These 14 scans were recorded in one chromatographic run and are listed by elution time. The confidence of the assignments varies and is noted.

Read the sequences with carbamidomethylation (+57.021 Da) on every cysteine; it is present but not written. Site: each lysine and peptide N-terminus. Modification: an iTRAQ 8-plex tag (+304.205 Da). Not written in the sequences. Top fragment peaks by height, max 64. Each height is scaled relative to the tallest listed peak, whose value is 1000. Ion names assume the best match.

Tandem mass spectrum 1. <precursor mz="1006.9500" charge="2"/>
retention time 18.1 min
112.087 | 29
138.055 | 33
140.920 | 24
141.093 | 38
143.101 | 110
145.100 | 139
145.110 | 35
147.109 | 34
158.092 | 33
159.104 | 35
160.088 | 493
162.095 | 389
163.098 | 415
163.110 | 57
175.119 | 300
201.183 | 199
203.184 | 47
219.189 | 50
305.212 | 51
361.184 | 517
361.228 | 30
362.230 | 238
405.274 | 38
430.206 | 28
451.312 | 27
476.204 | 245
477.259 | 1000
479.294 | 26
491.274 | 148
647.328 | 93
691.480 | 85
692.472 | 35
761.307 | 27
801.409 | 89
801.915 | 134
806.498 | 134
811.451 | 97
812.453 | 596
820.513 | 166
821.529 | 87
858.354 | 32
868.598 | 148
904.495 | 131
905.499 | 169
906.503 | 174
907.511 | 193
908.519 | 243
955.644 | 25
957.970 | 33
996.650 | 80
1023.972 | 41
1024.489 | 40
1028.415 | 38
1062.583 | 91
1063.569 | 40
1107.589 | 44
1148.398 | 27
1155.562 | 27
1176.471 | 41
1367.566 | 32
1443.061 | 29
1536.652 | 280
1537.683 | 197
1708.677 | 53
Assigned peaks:
* 175.119 = y1
* 361.184 = y3
* 476.204 = y4
* 761.307 = y7
* 858.354 = y8
* 1028.415 = y10
* 1536.652 = y16
* 362.230 = b1
* 477.259 = b2
* 647.328 = b4
* 1155.562 = b10
* 1537.683 = b14
* 158.092 = y1-NH3
* 112.087 = imm(R-NH3)
* 305.212 = whole tag
ID: GDP(+15.99)GPSGPP(+15.99)GPP(+15.99)GDDGER
Estimated confidence: likely, 65%
Neutral mass: 2011.885 Da

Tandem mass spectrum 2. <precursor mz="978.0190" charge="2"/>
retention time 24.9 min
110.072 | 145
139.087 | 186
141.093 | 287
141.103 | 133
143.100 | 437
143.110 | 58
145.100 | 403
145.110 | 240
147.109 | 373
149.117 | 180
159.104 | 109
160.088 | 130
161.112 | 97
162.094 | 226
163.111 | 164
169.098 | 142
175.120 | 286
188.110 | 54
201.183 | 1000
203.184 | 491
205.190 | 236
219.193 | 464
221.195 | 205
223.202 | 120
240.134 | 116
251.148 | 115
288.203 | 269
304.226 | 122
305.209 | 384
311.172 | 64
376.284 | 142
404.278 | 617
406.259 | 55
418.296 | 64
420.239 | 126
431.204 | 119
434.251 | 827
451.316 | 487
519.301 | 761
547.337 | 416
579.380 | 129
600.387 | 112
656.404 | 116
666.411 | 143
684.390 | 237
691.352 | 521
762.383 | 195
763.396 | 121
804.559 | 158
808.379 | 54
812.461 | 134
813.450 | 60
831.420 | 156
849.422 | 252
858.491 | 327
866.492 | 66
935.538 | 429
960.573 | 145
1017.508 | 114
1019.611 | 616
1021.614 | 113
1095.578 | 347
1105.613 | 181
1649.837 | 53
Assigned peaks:
* 451.316 = y1
* 579.380 = y3
* 666.411 = y4
* 866.492 = y6
* 1105.613 = y9
* 404.278 = b1
* 519.301 = b2
* 691.352 = b4
* 762.383 = b5
* 849.422 = b6
* 1017.508 = b8
* 831.420 = b6-H2O
* 376.284 = a1
* 240.134 = int. PAA
* 311.172 = int. PAAA
* 305.209 = whole tag
ID: VN(+0.98)GDASPAAAESGAK at M+1
Estimated confidence: possible, 60%
Neutral mass: 1954.023 Da (M+1 peak)

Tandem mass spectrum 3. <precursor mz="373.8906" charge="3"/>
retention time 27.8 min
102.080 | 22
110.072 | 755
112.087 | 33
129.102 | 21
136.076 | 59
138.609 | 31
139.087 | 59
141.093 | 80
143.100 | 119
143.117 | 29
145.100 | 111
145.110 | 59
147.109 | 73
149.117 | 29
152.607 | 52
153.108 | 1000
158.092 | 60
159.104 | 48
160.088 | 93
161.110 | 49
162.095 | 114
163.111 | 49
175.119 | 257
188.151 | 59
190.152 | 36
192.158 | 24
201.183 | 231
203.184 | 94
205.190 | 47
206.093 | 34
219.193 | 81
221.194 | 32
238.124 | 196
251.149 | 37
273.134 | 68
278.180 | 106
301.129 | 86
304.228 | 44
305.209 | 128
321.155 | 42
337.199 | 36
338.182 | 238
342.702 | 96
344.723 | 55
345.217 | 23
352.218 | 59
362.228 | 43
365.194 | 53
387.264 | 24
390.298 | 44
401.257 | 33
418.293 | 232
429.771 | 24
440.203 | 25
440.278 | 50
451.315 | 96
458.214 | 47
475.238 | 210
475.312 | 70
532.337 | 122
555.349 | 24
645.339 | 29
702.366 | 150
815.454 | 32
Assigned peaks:
* 175.119 = y1
* 338.182 = y2
* 475.238 = y3
* 238.124 = y3^2+
* 645.339 = y5
* 702.366 = y6
* 418.293 = b1
* 475.312 = b2
* 532.337 = b3
* 158.092 = y1-NH3
* 321.155 = y2-NH3
* 458.214 = y3-NH3
* 390.298 = a1
* 365.194 = int. GGIH
* 110.072 = imm(H)
* 112.087 = imm(R-NH3)
* 136.076 = imm(Y)
* 305.209 = whole tag
ID: IGGIHYR
Estimated confidence: confident, 99%
Formula: C44[13C]7H82N15[15N]O12; Calculated monoisotopic mass: 1118.6503 Da; Cleavages seen: 6 of 6; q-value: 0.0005; Neutral mass: 1118.650 Da

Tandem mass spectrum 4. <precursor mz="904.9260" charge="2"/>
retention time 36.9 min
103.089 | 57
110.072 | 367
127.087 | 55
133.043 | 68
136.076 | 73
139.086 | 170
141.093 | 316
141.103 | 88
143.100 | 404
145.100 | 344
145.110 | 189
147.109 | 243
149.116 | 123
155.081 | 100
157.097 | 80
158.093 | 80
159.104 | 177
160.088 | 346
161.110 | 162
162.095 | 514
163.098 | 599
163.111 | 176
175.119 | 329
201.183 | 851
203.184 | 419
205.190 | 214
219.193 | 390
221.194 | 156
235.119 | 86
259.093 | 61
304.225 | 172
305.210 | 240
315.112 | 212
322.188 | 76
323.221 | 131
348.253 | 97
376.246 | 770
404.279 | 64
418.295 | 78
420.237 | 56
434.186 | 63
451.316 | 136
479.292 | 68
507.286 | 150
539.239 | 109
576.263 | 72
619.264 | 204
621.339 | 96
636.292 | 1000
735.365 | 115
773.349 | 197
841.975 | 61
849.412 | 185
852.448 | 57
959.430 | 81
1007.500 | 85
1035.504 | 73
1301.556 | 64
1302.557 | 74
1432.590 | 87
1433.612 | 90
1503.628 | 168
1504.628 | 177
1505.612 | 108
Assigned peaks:
* 175.119 = y1
* 322.188 = y2
* 539.239 = y4
* 636.292 = y5
* 773.349 = y6
* 959.430 = y7
* 1301.556 = y10
* 1432.590 = y11
* 376.246 = b1
* 507.286 = b2
* 621.339 = b3
* 735.365 = b4
* 849.412 = b5
* 1035.504 = b6
* 158.093 = y1-NH3
* 619.264 = y5-NH3
* 348.253 = a1
* 479.292 = a2
* 1007.500 = a6
* 315.112 = int. PGC
* 110.072 = imm(H)
* 133.043 = imm(C(cam))
* 305.210 = whole tag
* 1302.557 = y10 isotope
ID: AMNNNWHPGCFR at M+1
Estimated confidence: confident, 99%
Formula: C71[13C]7H114N25[15N]O20S2; Calculated monoisotopic mass: 1806.8349 Da; Cleavages seen: 10 of 11; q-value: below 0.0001; Neutral mass: 1807.837 Da (M+1 peak)

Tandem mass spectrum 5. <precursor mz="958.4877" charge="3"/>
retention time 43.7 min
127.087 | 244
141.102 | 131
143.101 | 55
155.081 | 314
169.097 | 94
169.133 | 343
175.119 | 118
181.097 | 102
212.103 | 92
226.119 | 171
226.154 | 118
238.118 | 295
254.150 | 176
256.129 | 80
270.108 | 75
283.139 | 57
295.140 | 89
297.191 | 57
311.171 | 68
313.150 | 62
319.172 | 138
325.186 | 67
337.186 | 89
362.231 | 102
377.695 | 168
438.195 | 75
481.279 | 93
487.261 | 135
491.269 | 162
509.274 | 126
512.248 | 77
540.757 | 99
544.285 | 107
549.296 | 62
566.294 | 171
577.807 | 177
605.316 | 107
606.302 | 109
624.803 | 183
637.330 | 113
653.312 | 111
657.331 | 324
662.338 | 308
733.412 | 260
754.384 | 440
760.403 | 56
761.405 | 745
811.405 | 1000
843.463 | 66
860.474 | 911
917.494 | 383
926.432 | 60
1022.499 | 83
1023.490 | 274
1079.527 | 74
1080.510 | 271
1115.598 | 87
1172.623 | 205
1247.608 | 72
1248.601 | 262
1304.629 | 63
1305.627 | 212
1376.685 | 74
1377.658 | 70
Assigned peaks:
* 175.119 = y1
* 761.405 = b4
* 917.494 = b5
ID: M(+15.99)ATHRLVMVRHGESTWNQENR at M+1
Estimated confidence: possible, 50%
Neutral mass: 2872.441 Da (M+1 peak)

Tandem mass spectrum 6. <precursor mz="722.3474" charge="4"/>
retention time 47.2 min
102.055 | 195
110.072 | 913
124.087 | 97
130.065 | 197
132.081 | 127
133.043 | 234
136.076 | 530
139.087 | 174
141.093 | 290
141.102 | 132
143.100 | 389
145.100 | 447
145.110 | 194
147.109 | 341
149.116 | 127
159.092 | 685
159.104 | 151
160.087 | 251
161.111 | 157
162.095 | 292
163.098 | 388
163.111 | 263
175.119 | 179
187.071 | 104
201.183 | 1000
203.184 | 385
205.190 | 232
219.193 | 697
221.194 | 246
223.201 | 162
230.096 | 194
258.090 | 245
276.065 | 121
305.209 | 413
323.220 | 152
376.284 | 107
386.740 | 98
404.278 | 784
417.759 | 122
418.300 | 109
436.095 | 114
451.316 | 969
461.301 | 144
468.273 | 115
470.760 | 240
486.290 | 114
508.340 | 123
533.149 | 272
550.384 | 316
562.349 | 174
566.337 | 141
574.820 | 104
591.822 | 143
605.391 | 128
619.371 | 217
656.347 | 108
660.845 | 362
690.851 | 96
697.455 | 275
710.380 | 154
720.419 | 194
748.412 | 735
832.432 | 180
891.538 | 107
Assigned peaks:
* 451.316 = y1
* 550.384 = y2
* 697.455 = y3
* 417.759 = y4^2+
* 891.538 = y5
* 574.820 = y8^2+
* 660.845 = y10^2+
* 710.380 = y11^2+
* 404.278 = b1
* 461.301 = b2
* 562.349 = b3
* 619.371 = b4
* 748.412 = b5
* 376.284 = a1
* 720.419 = a5
* 436.095 = int. CCD
* 533.149 = int. PCCD
* 102.055 = imm(E)
* 110.072 = imm(H)
* 133.043 = imm(C(cam))
* 159.092 = imm(W)
* 305.209 = whole tag
ID: VGTGEPCCDWVGDEGAGHFVK at M+1
Estimated confidence: confident, 99%
Formula: C111[13C]14H189N33[15N]2O39S2; Calculated monoisotopic mass: 2884.3734 Da; Cleavages seen: 13 of 20; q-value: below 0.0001; Neutral mass: 2885.360 Da (M+1 peak)

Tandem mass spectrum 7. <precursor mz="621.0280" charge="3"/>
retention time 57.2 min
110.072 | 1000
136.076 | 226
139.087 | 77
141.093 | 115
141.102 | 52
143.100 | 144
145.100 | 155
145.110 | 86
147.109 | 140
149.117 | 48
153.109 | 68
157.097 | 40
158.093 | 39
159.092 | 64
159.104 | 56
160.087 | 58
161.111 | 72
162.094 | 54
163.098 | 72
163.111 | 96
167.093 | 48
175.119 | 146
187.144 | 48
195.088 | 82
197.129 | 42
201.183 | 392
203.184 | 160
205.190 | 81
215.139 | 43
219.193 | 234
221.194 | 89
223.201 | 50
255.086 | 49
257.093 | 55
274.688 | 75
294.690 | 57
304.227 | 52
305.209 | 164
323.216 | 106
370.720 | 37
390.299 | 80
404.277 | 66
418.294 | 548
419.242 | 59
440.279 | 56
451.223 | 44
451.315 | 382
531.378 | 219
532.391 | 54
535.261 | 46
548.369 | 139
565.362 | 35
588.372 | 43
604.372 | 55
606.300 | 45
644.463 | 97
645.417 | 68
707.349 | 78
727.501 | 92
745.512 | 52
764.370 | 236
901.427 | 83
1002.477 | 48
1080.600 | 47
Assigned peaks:
* 175.119 = y1
* 535.261 = y4
* 606.300 = y5
* 707.349 = y6
* 764.370 = y7
* 901.427 = y8
* 451.223 = y8^2+
* 1002.477 = y9
* 418.294 = b1
* 531.378 = b2
* 644.463 = b3
* 745.512 = b4
* 158.093 = y1-NH3
* 727.501 = b4-H2O
* 390.299 = a1
* 110.072 = imm(H)
ID: LILTLTHGTAVCTR at M+1
Estimated confidence: confident, 99%
Formula: C74[13C]7H142N23[15N]O23S; Calculated monoisotopic mass: 1859.0606 Da; Cleavages seen: 11 of 13; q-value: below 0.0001; Neutral mass: 1860.062 Da (M+1 peak)

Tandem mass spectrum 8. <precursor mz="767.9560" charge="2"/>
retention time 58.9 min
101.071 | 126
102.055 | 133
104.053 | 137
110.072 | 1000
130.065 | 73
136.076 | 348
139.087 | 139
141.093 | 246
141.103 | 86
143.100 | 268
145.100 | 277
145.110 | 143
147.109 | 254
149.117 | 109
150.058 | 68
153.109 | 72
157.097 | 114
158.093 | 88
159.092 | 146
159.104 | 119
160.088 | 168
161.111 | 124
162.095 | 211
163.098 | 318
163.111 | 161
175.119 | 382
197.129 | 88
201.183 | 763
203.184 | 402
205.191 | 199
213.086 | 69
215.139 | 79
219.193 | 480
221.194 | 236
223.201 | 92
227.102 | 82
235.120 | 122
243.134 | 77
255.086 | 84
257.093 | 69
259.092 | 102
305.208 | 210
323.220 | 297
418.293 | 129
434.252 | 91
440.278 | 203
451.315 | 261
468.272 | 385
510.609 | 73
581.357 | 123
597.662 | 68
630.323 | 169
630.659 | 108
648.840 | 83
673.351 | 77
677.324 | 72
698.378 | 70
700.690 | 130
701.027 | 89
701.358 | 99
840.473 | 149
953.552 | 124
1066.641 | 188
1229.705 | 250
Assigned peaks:
* 175.119 = y1
* 840.473 = y8
* 953.552 = y9
* 1066.641 = y10
* 468.272 = b1
* 581.357 = b2
* 158.093 = y1-NH3
* 440.278 = a1
* 110.072 = imm(H)
* 136.076 = imm(Y)
ID: YLLSAVLTGHR at M+1
Estimated confidence: possible, 60%
Neutral mass: 1533.897 Da (M+1 peak)

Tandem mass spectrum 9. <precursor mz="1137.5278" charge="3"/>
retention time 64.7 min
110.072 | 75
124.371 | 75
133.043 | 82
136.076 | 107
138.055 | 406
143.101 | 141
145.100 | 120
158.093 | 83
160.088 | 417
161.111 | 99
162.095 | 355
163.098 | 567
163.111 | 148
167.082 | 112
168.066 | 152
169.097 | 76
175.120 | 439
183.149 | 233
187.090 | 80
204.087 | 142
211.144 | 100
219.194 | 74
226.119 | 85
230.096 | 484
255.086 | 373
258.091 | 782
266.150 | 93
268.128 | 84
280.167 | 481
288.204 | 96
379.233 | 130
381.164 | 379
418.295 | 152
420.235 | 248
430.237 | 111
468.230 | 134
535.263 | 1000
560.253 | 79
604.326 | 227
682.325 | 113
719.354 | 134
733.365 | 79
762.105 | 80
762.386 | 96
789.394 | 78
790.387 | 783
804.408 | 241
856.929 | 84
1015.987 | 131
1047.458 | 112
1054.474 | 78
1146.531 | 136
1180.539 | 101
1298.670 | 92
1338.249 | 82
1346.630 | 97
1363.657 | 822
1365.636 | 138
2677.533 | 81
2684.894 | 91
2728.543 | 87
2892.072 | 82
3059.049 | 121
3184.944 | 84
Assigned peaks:
* 175.120 = y1
* 288.204 = y2
* 604.326 = y5
* 733.365 = y6
* 804.408 = y7
* 1363.657 = y12
* 682.325 = y12^2+
* 420.235 = b1
* 535.263 = b2
* 719.354 = b4
* 790.387 = b5
* 1047.458 = b7
* 1146.531 = b8
* 158.093 = y1-NH3
* 1346.630 = y12-NH3
* 468.230 = int. PCPL
* 133.043 = imm(C(cam))
ID: DDPSAPCVSCPCPLSVPSNNFAEGCVLR at M+1
Estimated confidence: probable, 90%
Formula: C135[13C]7H225N40[15N]O48S4; Calculated monoisotopic mass: 3408.5514 Da; Cleavages seen: 12 of 27; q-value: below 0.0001; Neutral mass: 3409.562 Da (M+1 peak)

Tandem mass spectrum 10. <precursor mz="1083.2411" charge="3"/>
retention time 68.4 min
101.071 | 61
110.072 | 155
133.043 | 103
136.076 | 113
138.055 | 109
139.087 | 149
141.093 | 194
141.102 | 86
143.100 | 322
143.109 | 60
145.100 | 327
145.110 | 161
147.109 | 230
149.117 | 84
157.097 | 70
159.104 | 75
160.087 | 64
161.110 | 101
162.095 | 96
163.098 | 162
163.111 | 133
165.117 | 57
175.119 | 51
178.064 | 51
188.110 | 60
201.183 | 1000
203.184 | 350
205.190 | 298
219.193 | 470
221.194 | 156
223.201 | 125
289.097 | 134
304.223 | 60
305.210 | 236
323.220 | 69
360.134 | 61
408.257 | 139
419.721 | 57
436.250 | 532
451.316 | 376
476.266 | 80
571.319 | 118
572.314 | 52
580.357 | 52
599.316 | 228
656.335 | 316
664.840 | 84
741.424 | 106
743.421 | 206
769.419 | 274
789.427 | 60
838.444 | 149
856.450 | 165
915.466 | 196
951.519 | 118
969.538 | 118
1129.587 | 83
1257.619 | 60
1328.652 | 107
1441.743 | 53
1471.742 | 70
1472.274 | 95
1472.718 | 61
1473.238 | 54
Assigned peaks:
* 451.316 = y1
* 580.357 = y2
* 743.421 = y3
* 915.466 = y5
* 789.427 = y8^2+
* 436.250 = b1
* 599.316 = b2
* 656.335 = b3
* 769.419 = b4
* 856.450 = b5
* 969.538 = b6
* 1257.619 = b8
* 1328.652 = b9
* 1441.743 = b10
* 838.444 = b5-H2O
* 951.519 = b6-H2O
* 408.257 = a1
* 571.319 = a2
* 741.424 = a4
* 360.134 = int. CQA
* 101.071 = imm(Q)
* 133.043 = imm(C(cam))
* 136.076 = imm(Y)
* 305.210 = whole tag
ID: MYGISLCQAILDETKGDYEK at M+1
Estimated confidence: confident, 99%
Formula: C122[13C]21H232N33[15N]3O44S2; Calculated monoisotopic mass: 3245.7080 Da; Cleavages seen: 14 of 19; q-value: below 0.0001; Neutral mass: 3246.701 Da (M+1 peak)

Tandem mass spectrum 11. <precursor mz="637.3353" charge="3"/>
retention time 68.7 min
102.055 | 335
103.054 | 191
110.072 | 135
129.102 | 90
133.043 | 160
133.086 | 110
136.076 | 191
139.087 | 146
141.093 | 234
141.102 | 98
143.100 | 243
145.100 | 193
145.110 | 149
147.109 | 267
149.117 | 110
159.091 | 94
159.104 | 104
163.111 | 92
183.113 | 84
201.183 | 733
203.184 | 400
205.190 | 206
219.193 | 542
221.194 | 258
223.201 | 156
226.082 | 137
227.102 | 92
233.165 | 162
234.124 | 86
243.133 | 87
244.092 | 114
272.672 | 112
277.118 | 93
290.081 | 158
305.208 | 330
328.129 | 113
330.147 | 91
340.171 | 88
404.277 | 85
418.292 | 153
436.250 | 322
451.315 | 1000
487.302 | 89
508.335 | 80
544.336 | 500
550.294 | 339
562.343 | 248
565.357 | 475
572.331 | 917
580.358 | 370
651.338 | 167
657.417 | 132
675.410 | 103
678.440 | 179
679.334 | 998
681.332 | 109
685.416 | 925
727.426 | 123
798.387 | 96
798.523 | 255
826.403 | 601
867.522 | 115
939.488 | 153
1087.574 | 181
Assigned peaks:
* 451.315 = y1
* 580.358 = y2
* 727.426 = y3
* 436.250 = b1
* 550.294 = b2
* 679.334 = b3
* 826.403 = b4
* 939.488 = b5
* 562.343 = y2-H2O
* 651.338 = a3
* 102.055 = imm(E)
* 305.208 = whole tag
ID: MNEFLENFEK at M+1
Estimated confidence: probable, 95%
Formula: C72[13C]14H133N19[15N]2O25S; Calculated monoisotopic mass: 1907.9913 Da; Cleavages seen: 8 of 9; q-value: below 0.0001; Neutral mass: 1908.984 Da (M+1 peak)

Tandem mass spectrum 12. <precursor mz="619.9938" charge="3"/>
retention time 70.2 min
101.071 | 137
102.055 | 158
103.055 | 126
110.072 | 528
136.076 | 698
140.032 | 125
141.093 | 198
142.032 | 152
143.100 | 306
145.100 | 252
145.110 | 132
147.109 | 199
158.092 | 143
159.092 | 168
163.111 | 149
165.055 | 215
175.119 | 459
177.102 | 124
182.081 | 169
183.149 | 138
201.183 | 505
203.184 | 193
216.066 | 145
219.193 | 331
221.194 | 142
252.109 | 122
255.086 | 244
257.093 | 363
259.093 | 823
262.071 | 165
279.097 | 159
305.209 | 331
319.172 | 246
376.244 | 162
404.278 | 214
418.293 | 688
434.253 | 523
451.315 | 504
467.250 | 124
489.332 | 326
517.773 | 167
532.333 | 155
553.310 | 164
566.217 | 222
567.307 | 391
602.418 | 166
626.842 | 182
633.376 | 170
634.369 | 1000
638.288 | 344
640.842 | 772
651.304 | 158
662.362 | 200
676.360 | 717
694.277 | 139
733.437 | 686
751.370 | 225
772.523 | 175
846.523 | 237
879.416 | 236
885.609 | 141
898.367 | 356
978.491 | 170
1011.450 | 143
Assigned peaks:
* 175.119 = y1
* 566.217 = y4
* 694.277 = y5
* 898.367 = y7
* 1011.450 = y8
* 418.293 = b1
* 634.369 = b3
* 733.437 = b4
* 846.523 = b5
* 158.092 = y1-NH3
* 101.071 = imm(Q)
ID: ITDVIIGFQACCR at M+1
Estimated confidence: confident, 99%
Formula: C73[13C]7H133N22[15N]O23S2; Calculated monoisotopic mass: 1855.9591 Da; Cleavages seen: 8 of 12; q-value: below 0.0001; Neutral mass: 1856.960 Da (M+1 peak)

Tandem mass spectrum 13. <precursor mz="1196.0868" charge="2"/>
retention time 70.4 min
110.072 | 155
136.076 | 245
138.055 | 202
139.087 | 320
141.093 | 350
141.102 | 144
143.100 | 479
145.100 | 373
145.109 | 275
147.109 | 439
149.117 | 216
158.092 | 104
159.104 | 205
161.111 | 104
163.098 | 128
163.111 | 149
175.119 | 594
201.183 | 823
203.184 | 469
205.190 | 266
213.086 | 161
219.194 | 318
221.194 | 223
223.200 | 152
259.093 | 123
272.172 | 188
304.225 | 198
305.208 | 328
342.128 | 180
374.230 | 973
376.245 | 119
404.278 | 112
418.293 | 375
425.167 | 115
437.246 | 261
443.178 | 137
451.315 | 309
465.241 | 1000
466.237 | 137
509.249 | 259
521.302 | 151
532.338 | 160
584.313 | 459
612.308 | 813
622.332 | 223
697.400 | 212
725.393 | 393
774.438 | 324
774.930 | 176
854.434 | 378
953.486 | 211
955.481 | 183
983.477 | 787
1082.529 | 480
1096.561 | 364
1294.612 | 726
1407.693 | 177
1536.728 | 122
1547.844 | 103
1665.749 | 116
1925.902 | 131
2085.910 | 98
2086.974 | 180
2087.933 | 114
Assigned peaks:
* 175.119 = y1
* 509.249 = y4
* 622.332 = y5
* 953.486 = y8
* 1082.529 = y9
* 1294.612 = y11
* 1407.693 = y12
* 1536.728 = y13
* 1665.749 = y14
* 1925.902 = y16
* 465.241 = b1
* 612.308 = b2
* 725.393 = b3
* 854.434 = b4
* 983.477 = b5
* 1096.561 = b6
* 158.092 = y1-NH3
* 437.246 = a1
* 584.313 = a2
* 697.400 = a3
* 955.481 = a5
* 213.086 = int. PD
* 259.093 = int. EE
* 342.128 = int. PDE
* 443.178 = int. PDET
* 136.076 = imm(Y)
ID: CFIEEIPDETMVIGNYR at M+1
Estimated confidence: confident, 99%
Formula: C98[13C]7H164N25[15N]O33S2; Calculated monoisotopic mass: 2389.1601 Da; Cleavages seen: 11 of 16; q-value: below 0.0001; Neutral mass: 2390.159 Da (M+1 peak)

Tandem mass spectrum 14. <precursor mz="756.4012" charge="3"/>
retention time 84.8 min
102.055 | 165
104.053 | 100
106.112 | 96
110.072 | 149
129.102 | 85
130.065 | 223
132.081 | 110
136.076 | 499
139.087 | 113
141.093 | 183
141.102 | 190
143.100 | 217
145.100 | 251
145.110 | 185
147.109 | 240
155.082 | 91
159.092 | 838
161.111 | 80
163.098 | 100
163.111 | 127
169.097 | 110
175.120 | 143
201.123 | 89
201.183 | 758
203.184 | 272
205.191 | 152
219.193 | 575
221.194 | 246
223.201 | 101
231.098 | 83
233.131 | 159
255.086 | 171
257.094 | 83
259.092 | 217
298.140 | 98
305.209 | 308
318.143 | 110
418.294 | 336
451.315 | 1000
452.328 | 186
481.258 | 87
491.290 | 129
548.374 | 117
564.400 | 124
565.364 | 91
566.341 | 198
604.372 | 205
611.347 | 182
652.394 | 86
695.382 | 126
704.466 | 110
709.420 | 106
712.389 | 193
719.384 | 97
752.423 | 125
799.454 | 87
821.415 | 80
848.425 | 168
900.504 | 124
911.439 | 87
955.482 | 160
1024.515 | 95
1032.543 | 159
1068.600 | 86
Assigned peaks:
* 451.315 = y1
* 611.347 = y2
* 712.389 = y3
* 418.294 = b1
* 565.364 = b2
* 652.394 = b3
* 799.454 = b4
* 900.504 = b5
* 1068.600 = b7
* 159.092 = imm(W)
* 305.209 = whole tag
ID: LFSFTPAWNWTCK at M+1
Estimated confidence: probable, 95%
Formula: C94[13C]14H156N24[15N]2O25S; Calculated monoisotopic mass: 2265.1866 Da; Cleavages seen: 9 of 12; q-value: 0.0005; Neutral mass: 2266.182 Da (M+1 peak)

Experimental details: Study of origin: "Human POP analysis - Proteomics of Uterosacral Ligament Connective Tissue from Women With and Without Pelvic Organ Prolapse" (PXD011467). Source organism: Homo sapiens. Sample details: material: uterosacral ligament connective tissue. Proteins were cut into peptides with trypsin. Instrument used: Q Exactive.